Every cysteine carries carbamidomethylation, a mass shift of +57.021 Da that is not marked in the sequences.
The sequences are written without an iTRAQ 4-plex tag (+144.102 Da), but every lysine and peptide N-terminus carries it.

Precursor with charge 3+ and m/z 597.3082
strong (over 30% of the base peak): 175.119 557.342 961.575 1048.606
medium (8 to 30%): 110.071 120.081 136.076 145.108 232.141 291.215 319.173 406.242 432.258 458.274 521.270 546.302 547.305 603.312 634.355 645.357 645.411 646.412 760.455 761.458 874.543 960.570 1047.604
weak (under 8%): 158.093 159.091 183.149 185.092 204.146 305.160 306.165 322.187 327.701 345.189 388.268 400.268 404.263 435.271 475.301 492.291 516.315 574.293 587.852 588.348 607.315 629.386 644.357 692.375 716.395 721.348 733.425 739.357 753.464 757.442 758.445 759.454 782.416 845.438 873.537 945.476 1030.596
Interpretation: LTEDLEYHELLDR (confidence 0.99)
PTMs: only the fixed ones
Chemical formula: C76[13C]3H124N19[15N]O27
Monoisotopic mass: 1788.9016 Da
Cleavages seen: 7 of 12
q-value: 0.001
Matched peaks: {"175.119": "y1", "516.315": "y4", "645.357": "y5", "782.416": "y6", "945.476": "y7", "603.312": "b4", "716.395": "b5", "845.438": "b6", "158.093": "y1-NH3", "110.071": "immonium H", "136.076": "immonium Y", "145.108": "tag ion"}

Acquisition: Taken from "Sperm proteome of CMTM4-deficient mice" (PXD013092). Taxon: Mus musculus. Conditions of this sample: material: sperm; itraq mix: Cmtm4 knockout and wild type. Enzyme: trypsin. Note that the instrument was Q Exactive.